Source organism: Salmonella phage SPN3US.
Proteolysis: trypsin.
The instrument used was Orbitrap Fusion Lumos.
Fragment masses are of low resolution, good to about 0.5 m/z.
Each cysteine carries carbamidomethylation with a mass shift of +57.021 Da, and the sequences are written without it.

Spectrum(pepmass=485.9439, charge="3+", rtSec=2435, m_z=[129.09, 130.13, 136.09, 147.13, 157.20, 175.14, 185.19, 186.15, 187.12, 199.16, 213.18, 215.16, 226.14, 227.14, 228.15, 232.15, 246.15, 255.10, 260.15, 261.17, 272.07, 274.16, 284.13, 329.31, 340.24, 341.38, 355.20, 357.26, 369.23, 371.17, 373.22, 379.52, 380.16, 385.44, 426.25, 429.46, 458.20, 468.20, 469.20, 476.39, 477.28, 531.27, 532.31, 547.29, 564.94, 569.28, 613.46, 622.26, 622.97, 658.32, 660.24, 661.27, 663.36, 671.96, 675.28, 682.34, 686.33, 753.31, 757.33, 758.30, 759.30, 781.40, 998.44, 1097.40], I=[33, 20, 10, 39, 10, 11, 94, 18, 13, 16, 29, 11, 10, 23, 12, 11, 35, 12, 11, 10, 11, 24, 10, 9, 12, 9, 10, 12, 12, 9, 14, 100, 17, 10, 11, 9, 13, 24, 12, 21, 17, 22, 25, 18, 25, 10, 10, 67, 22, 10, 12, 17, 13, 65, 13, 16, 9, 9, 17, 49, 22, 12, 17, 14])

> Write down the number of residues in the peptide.
It contains 13 residues.

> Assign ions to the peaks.
147.13: y1 +K, 246.15: y2 +V, 476.39: y4 +TE, 547.29: y5 +A, 274.16: y5^2, 675.28: y6 +Q, 564.94: y10^2, 622.26: y11^2 +D, 671.96: y12^2 +V, 213.18: b2 +LV, 682.34: b6, 781.40: b7 +V, 129.09: y1-18, 357.26: y3-18, 658.32: y6-17, 532.31: b10-18^2, 185.19: a2

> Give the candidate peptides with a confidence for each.
LVDRPTVQATEVK, very high, 99%